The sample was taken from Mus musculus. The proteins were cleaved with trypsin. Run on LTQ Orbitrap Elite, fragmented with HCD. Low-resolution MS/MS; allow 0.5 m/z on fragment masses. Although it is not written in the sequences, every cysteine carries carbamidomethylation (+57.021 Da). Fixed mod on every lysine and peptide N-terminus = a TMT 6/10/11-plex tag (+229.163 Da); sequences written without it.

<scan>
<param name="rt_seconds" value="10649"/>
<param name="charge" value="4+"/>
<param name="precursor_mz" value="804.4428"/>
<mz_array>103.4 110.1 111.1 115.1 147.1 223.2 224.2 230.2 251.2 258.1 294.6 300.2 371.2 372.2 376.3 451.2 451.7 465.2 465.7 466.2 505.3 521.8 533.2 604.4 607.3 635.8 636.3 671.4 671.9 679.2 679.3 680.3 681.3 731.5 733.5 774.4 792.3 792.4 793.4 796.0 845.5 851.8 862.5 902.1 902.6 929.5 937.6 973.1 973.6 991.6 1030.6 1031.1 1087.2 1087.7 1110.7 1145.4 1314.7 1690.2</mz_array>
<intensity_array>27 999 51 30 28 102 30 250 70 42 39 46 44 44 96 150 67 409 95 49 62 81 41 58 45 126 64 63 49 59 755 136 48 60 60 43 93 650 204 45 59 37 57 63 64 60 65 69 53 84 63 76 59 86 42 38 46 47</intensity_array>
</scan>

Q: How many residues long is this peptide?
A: Residues: 22.

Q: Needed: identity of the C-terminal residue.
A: K, lysine.

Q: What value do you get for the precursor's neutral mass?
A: Result 3213.742 Da; calc: (m/z − 1.00728) × 4.

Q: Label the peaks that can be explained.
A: 110.1: imm H; 376.3: y1; 465.2: b6++; 505.3: y2; 521.8: b7++; 604.4: y3; 635.8: b9++; 671.4: b10++; 679.3: b4; 680.3: b4 isotope; 731.5: y8++; 733.5: y4; 774.4: b5-H2O; 792.4: b5; 793.4: b5 isotope; 796.0: y9++; 862.5: y5; 902.1: y11++; 929.5: b6; 937.6: y12++; 973.1: y13++; 991.6: y6; 1030.6: y14++; 1087.2: y15++

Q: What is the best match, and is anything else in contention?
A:
- SSCDLHILDAAIVEKIEEEVEK | 99%